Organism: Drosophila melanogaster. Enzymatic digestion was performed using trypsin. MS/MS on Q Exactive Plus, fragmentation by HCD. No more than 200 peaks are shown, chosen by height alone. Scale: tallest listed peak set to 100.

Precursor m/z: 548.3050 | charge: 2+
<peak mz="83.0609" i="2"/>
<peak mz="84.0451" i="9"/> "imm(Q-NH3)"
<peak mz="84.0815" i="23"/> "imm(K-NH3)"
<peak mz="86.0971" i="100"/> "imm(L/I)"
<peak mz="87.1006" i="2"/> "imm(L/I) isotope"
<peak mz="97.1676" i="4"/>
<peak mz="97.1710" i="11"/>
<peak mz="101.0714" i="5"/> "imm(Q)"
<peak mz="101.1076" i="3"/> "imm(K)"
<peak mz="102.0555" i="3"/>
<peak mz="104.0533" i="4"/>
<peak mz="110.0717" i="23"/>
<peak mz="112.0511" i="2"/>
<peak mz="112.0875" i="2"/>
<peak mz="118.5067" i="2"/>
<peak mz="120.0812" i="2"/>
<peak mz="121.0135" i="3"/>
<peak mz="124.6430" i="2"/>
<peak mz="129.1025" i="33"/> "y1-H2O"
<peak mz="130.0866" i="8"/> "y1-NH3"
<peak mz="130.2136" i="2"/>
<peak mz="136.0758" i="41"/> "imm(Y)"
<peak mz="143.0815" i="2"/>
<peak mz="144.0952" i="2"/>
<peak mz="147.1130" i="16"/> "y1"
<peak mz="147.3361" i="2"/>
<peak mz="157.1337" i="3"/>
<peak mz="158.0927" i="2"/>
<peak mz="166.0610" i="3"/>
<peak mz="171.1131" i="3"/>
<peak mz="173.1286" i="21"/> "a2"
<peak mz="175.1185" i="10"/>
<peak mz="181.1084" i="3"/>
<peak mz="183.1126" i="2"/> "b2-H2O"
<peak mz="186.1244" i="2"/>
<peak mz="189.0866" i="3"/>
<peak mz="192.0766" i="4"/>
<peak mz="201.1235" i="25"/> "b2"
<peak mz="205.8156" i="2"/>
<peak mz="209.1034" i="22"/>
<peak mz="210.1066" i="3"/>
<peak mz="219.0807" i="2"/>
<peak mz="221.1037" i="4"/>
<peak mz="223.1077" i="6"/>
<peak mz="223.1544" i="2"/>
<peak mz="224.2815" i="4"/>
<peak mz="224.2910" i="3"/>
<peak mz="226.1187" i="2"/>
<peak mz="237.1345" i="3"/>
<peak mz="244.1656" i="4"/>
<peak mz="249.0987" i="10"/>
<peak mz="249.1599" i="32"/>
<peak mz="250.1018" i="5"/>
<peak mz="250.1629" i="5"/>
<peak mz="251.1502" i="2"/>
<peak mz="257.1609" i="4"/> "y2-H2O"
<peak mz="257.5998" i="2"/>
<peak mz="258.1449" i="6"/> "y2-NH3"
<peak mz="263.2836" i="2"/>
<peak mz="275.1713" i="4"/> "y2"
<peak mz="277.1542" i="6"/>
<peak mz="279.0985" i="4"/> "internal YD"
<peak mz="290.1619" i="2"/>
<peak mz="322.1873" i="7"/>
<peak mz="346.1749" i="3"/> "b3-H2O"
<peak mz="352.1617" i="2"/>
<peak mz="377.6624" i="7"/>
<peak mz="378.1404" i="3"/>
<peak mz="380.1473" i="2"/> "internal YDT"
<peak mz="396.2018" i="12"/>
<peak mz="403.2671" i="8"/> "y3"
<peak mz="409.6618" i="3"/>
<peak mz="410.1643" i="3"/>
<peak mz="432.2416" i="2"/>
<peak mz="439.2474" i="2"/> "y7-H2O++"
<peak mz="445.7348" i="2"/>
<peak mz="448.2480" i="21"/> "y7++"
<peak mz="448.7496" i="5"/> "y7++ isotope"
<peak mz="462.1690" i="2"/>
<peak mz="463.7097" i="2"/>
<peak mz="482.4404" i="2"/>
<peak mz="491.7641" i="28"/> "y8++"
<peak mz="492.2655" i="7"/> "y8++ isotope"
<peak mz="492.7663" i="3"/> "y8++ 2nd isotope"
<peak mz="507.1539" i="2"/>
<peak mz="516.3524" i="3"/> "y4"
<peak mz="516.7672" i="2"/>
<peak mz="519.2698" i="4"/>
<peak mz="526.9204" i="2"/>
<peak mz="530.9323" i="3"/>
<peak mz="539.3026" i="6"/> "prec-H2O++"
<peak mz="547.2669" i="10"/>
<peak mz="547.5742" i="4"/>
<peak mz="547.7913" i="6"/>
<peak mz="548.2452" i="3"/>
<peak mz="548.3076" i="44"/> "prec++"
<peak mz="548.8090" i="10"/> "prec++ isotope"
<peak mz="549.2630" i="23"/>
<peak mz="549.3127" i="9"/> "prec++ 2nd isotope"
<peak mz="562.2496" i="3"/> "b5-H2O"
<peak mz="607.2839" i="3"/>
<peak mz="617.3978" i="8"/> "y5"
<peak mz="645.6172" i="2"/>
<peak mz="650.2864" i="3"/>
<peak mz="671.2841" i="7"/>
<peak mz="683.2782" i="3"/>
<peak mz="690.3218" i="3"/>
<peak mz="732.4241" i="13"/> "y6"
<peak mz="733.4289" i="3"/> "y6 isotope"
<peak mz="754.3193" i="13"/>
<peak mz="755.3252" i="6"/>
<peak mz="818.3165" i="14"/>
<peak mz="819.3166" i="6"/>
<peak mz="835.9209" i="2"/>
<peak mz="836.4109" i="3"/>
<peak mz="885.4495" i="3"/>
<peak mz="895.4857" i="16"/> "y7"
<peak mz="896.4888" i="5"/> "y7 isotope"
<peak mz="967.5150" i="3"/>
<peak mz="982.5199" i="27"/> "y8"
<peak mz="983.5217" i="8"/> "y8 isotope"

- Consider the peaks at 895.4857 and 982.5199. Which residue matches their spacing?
  Observed difference: 87.0342. Matching residue: serine (S). Residue mass: 87.0320.

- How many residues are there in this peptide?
  9 residues.

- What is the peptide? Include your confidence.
  1. ISYDTIKQK	0.99

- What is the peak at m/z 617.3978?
  The peak at m/z 617.3978 belongs to y5, i.e. the last 5 residues (TIKQK), charge 1+.

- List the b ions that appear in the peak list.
  b2.

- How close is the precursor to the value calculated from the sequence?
  Error in ppm: -1.6 (calculated m/z 548.3059).